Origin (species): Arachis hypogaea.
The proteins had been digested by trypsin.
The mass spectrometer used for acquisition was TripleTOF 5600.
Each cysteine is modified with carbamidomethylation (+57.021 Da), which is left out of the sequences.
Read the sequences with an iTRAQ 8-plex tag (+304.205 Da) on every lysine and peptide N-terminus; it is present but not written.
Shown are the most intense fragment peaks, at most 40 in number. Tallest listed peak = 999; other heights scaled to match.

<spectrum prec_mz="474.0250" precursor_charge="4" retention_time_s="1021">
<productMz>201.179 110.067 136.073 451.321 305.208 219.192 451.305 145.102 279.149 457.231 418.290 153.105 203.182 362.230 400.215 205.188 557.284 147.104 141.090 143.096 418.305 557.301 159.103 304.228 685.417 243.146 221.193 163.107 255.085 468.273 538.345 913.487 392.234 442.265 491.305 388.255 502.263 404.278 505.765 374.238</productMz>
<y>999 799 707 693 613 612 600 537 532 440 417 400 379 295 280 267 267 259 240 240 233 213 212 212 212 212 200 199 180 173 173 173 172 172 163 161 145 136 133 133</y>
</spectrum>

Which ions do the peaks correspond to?
y1 = 451.321; b2++ = 279.149; b5++ = 457.231; b4++ = 400.215; b2 = 557.301; y3 = 685.417; y2 = 538.345; b1 = 442.265; b6++ = 505.765

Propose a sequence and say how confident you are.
{"HDLENPVVFSK": "99%"}

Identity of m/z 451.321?
m/z 451.321: y1, the last residue (K), charge 1+.

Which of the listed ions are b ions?
b1, b2, b4, b5 and b6.

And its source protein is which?
NADP-dependent oxidoreductase domain-containing protein (Ahy_A05g022678, A0A445D194), residues 126 to 136 (other genes whose proteins hold it: 1).

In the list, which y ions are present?
y1, y2 and y3.